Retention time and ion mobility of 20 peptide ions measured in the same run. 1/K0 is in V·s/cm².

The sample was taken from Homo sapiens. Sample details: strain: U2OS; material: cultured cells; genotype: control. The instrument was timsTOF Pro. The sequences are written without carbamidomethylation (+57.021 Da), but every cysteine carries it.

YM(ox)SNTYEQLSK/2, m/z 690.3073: 9.6 min, 1/K0 0.978
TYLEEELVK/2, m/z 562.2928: 17.7 min, 1/K0 0.882
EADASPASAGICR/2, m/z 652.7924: 7.9 min, 1/K0 0.928
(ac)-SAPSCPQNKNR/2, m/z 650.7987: 3.2 min, 1/K0 0.927
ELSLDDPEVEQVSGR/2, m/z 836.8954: 19.1 min, 1/K0 1.074
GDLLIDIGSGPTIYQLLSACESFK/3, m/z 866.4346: 39.8 min, 1/K0 0.993
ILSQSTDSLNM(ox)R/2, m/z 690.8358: 10.2 min, 1/K0 0.972
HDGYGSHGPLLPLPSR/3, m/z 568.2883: 17.4 min, 1/K0 0.866
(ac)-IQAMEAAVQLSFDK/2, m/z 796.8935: 17.1 min, 1/K0 1.108
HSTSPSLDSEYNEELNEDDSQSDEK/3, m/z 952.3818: 13.9 min, 1/K0 0.997
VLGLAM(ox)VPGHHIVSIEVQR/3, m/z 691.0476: 21.0 min, 1/K0 0.982
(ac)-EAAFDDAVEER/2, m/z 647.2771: 10.4 min, 1/K0 0.927
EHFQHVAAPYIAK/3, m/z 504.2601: 12.4 min, 1/K0 0.900
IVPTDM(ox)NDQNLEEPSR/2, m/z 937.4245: 12.0 min, 1/K0 1.086
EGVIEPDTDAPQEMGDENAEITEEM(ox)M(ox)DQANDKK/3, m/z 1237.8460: 19.3 min, 1/K0 1.110
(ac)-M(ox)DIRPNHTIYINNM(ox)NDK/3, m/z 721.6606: 14.2 min, 1/K0 0.896
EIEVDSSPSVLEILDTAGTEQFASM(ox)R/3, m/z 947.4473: 34.3 min, 1/K0 1.084
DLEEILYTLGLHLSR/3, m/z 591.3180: 40.5 min, 1/K0 0.886
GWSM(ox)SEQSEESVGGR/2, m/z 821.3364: 9.3 min, 1/K0 1.017
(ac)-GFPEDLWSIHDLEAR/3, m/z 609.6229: 16.5 min, 1/K0 0.880